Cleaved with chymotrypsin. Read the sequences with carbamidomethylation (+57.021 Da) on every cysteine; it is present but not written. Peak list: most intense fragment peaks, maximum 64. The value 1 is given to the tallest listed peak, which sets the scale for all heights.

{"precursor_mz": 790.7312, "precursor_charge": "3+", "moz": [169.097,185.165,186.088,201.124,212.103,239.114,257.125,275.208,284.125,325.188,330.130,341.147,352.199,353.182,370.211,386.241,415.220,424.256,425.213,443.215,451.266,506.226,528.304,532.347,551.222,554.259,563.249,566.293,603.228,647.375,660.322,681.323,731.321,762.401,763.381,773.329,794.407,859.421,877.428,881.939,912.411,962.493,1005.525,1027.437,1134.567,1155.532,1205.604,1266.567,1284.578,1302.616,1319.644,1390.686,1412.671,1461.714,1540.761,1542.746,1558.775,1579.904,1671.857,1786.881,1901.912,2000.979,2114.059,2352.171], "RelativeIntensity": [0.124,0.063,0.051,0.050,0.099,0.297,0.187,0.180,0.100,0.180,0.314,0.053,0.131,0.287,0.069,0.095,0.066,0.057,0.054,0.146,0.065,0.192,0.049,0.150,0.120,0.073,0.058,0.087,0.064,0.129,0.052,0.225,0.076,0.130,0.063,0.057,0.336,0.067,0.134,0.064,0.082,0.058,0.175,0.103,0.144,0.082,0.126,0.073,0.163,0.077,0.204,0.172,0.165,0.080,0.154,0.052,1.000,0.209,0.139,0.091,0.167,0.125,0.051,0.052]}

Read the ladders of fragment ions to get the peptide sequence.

Charge 3+ and m/z 790.7312 put the neutral mass of the precursor at 2369.172 Da.

The y series is read from the C-terminus and starts from water plus a proton (19.018):
y2 275.208: +256.190 = maybe K + K
y4 532.347: +257.139 = a gap, perhaps E + K, or R + T
y5 647.375: +115.028 = D
y6 762.401: +115.026 = D
y7 877.428: +115.027 = D
y8 1005.525: +128.097 = K
y9 1134.567: +129.042 = E
y10 1205.604: +71.037 = A
y11 1319.644: +114.040 = N
y12 1390.686: +71.042 = A
y13 1461.714: +71.028 = A
y14 1558.775: +97.061 = P
y15 1671.857: +113.082 = L/I
y16 1786.881: +115.024 = D
y17 1901.912: +115.031 = D
y18 2000.979: +99.067 = V
y19 2114.059: +113.080 = L/I
MH+ - last y ion: 256.12 = maybe Q + Q

For the b series, read from the N-terminus and start from a proton (1.007):
b2 257.125: +256.118 = maybe Q + Q
b3 370.211: +113.086 = L/I

Together the steps give [256.118]LVDDLPAANAEKDDD[257.139][256.190], with each open stretch written as its mass. L = Leu or Ile.

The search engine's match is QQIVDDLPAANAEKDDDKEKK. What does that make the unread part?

QQ accounts for the 256.118 gap (calc. 256.117).
KE accounts for the 257.139 gap (calc. 257.138).
KK accounts for the 256.190 gap (calc. 256.190).
The peptide's calculated mass is 2369.171 Da.

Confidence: 99%
What each peak is: {"275.208": "y2 +KK", "532.347": "y4 +KE", "647.375": "y5 +D", "762.401": "y6 +D", "877.428": "y7 +D", "1005.525": "y8 +K", "1134.567": "y9 +E", "1205.604": "y10 +A", "1319.644": "y11 +N", "660.322": "y11++", "1390.686": "y12 +A", "1461.714": "y13 +A", "1558.775": "y14 +P", "1671.857": "y15 +L", "1786.881": "y16 +D", "1901.912": "y17 +D", "2000.979": "y18 +V", "2114.059": "y19 +I", "257.125": "b2 +QQ", "370.211": "b3 +I", "386.241": "y3-H2O", "859.421": "y7-H2O", "1302.616": "y11-NH3", "1540.761": "y14-H2O", "239.114": "b2-H2O", "352.199": "b3-H2O", "353.182": "b3-NH3", "451.266": "b4-H2O", "566.293": "b5-H2O", "681.323": "b6-H2O", "794.407": "b7-H2O", "962.493": "b9-H2O", "169.097": "int PA", "186.088": "int AN", "330.130": "int VDD", "425.213": "int PAANA", "443.215": "int IVDD", "554.259": "int PAANAE"}